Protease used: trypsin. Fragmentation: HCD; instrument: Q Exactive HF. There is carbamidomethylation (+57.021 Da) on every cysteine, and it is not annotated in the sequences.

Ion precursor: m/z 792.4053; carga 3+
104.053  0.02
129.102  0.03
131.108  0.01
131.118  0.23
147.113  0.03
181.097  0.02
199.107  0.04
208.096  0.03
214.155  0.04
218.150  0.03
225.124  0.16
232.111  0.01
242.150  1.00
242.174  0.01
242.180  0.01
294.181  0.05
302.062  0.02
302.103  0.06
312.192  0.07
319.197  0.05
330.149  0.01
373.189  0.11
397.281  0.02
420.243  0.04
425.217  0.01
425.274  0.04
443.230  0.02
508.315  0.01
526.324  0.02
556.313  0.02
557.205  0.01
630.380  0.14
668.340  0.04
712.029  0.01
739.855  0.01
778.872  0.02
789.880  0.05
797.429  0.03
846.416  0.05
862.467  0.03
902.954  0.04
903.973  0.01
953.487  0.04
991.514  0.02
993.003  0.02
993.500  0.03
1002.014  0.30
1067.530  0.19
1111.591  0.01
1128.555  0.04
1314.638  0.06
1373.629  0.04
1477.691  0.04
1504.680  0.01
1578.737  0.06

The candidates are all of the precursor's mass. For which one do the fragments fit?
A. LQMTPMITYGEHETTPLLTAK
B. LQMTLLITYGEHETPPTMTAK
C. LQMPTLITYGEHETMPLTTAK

Final answer: C, LQMPTLITYGEHETMPLTTAK. b and y ions matched: 8 for A, 7 for B and 19 for C.

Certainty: 0.99
Assignments:
  104.053 M immonium
  129.102 y1-H2O
  147.113 y1
  181.097 int(PT-H2O)
  199.107 int(PT)
  214.155 a2
  218.150 y2
  225.124 b2-NH3
  242.150 b2
  294.181 int(PTL-H2O)
  312.192 int(PTL)
  319.197 y3
  330.149 int(MPT)
  373.189 b3
  420.243 y4
  425.274 int(PTLI)
  443.230 int(MPTL)
  526.324 int(PTLIT)
  630.380 y6
  668.340 y18(3+)
  789.880 y14(2+)
  846.416 y15(2+)
  862.467 y8
  902.954 y16(2+)
  953.487 y17(2+)
  991.514 y9
  993.003 y18-H2O(2+)
  993.500 y18-NH3(2+)
  1002.014 y18(2+)
  1067.530 y19(2+)
  1128.555 y10
  1314.638 y12
  1477.691 y13
  1578.737 y14